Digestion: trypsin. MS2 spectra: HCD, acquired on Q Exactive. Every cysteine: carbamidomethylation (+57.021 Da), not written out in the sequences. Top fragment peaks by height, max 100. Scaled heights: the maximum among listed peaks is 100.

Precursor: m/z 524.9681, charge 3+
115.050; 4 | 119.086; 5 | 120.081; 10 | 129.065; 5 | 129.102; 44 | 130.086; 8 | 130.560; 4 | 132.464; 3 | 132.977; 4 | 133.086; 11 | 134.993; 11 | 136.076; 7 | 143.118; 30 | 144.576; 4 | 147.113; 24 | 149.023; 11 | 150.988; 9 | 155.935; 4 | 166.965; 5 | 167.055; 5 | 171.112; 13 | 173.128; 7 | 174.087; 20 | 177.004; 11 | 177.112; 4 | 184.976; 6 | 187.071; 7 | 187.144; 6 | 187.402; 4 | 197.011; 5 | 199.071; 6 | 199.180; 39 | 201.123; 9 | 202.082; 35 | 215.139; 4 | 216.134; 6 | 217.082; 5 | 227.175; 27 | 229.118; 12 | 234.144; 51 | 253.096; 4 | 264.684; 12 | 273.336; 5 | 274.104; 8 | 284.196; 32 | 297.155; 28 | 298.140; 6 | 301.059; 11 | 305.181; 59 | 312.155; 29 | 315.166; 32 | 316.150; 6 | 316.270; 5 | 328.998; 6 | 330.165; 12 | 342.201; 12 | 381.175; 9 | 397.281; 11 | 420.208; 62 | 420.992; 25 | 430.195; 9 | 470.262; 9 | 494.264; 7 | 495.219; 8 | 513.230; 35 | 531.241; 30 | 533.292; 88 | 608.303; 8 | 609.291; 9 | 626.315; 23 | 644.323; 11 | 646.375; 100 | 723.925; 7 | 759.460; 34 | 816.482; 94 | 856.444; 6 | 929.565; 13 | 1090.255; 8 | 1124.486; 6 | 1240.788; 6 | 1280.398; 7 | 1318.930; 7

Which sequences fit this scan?
#1 NSIDTIIGLILDASK, probability 99%

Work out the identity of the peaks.
y1	147.113
y2	234.144
y3	305.181
y4	420.208
y5	533.292
y6	646.375
y7	759.460
y8	816.482
y9	929.565
b2	202.082
b3	315.166
b4	430.195
b5	531.241
b6	644.323
y1-H2O	129.102
y1-NH3	130.086
y2-H2O	216.134
b3-H2O	297.155
b3-NH3	298.140
b5-H2O	513.230
b6-H2O	626.315
a2	174.087
internal-IG-CO	143.118
internal-IG	171.112
internal-SI-CO	173.128
internal-DA	187.071
internal-TI-CO	187.144
internal-DT-H2O	199.071
internal-II-CO	199.180
internal-SI	201.123
internal-TI	215.139
internal-DT	217.082
internal-II	227.175
internal-ID	229.118
internal-DAS	274.104
internal-IIG	284.196
internal-IDT-H2O	312.155
internal-SID	316.150
internal-IDT	330.165
internal-ILD	342.201
internal-IIGL	397.281

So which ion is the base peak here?
The ion at m/z 646.375 is y6, corresponding to the last 6 residues (ILDASK), charge 1+.

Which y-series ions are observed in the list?
y1, y2, y3, y4, y5, y6, y7, y8 and y9.

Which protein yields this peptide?
UDP-N-acetylglucosamine--N-acetylmuramyl-(pentapeptide) pyrophosphoryl-undecaprenol N-acetylglucosamine transferase (murG, C7G5S0), residues 349 to 363.

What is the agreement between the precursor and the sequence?
The calculated m/z is 524.9663, so the error is +3.4 ppm.